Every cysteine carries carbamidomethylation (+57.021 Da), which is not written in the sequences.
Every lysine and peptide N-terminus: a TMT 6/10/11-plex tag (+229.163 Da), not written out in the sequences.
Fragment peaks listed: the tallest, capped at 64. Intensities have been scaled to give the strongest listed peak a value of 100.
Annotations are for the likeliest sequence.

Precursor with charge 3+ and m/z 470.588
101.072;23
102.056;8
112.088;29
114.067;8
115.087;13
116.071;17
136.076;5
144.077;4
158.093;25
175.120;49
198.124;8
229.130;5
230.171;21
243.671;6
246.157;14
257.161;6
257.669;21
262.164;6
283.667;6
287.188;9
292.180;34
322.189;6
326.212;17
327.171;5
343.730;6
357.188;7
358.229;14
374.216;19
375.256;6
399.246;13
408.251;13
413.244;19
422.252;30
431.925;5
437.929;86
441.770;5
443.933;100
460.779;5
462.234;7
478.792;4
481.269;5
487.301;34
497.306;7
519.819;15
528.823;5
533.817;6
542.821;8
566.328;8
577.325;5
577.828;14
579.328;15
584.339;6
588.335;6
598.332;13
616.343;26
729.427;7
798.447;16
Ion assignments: 101.072: Q immonium; 102.056: E immonium; 112.088: R-17 immonium; 158.093: y(1)-17; 175.120: y(1); 229.130: y(2)-17; 230.171: cleaved tag; 246.157: y(2); 257.669: b(2)^2; 292.180: b(3)-98^2; 357.188: y(3)-17; 358.229: b(1); 374.216: y(3); 413.244: b(5)-98^2; 437.929: parent-98^3; 462.234: b(5)^2; 487.301: y(4); 497.306: b(2)-17; 533.817: b(7)-98^2; 598.332: y(5)-18; 616.343: y(5); 729.427: y(6); 798.447: y(7)-98
Proposed peptide: QRS(+79.97)LELQAR
Reliability: 0.99
Modifications: phosphorylation on S3
Calculated mass: 1408.7391 Da
Bonds covered: 8 of 8
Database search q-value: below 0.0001
Protein match: FYVE, RhoGEF and PH domain-containing protein 1 (Fgd1, P52734)
Residues: 663-671
Protein's organism: Mus musculus
Precursor neutral mass: 1408.742 Da

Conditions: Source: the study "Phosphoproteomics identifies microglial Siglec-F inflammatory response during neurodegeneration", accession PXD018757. Species: Mus musculus. Phosphoproteomics of mouse models of neurodegeneration (CK-p25, 5XFAD, Tau P301S) in hippocampus and cortex, compared with wild-type or control mice. TMT-multiplexed peptides were enriched for phosphotyrosine, MAPK/CDK substrate motifs or global phosphopeptides. The protease used was trypsin. Peptide fragmentation: HCD.